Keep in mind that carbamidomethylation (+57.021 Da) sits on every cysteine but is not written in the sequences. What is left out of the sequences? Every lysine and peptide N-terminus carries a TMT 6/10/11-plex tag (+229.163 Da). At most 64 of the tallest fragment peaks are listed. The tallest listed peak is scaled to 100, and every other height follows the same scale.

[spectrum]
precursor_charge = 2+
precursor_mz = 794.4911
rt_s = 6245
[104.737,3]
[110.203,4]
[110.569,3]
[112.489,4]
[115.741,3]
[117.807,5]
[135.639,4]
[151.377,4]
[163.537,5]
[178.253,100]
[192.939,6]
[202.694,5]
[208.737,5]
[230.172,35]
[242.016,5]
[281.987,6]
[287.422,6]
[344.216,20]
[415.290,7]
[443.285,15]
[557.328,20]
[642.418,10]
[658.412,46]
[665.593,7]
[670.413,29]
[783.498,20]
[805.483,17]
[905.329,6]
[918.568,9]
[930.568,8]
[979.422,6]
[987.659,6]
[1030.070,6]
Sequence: NVNLIFPGQK (secure)
PTMs: only the fixed ones | Formula: C68[13C]8H124N16[15N]2O18 | Monoisotopic mass: 1586.9550 Da | Precursor mass error: +8.0 ppm | Backbone bonds with an ion: 6 of 9 | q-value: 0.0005 | Protein: Peptidoglycan-binding LysM (Dhaf_2242, B8FSR2) | Position in protein: 101-110 | Taxon: Desulfitobacterium hafniense
Peak assignments: 230.172 is cleaved tag, 344.216 is b1, 415.290 is a2, 443.285 is b2, 557.328 is b3, 642.418 is a4, 658.412 is y4, 670.413 is b4, 783.498 is b5, 805.483 is y5, 918.568 is y6, 930.568 is b6

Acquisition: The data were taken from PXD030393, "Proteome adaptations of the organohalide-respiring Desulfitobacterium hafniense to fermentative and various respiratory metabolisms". The sample derives from Desulfitobacterium hafniense DCB-2. Sample conditions: strain: DCB-2; material: cells; extract: OFF-Gel peptide fraction; fraction: 12. The sample was digested using trypsin. Setup: Orbitrap Fusion Lumos, HCD.